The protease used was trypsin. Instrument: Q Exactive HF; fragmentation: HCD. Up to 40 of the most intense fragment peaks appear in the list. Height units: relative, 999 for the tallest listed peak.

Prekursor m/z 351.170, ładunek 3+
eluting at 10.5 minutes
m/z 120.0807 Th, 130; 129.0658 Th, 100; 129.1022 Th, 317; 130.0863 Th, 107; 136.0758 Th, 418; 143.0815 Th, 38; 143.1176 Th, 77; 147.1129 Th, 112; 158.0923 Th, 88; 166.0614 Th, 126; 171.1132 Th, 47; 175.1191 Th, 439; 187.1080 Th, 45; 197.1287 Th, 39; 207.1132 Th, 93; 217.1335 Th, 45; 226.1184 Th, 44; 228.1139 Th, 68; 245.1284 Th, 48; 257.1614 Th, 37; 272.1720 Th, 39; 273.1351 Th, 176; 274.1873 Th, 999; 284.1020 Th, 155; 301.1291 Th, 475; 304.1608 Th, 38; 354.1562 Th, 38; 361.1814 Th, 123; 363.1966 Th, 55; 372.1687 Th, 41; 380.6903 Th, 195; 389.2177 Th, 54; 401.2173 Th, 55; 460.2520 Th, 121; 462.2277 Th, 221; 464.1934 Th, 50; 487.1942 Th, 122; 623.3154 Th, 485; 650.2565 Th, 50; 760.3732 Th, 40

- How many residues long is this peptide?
  Number of residues: 9.

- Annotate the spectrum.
  274.1873: y2+ | 623.3154: y5+ | 301.1291: YH internal | 175.1191: y1+ | 136.0758: Y immonium | 380.6903: y6++ | 273.1351: YH-CO internal | 487.1942: HYAD internal | 460.2520: y4+ | 129.0658: b2+ | 158.0923: y1-NH3+ | 389.2177: y3+ | 464.1934: YHY internal | 372.1687: AYH internal | 760.3732: y6+ | 257.1614: y2-NH3+

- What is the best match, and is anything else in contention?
  GAYHYADVR [0.99]

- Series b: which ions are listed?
  b2.

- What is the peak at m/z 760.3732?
  The peak at m/z 760.3732 is assigned to y6+, which represents the last 6 residues (HYADVR), charge 1+.

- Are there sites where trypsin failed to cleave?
  Zero missed sites.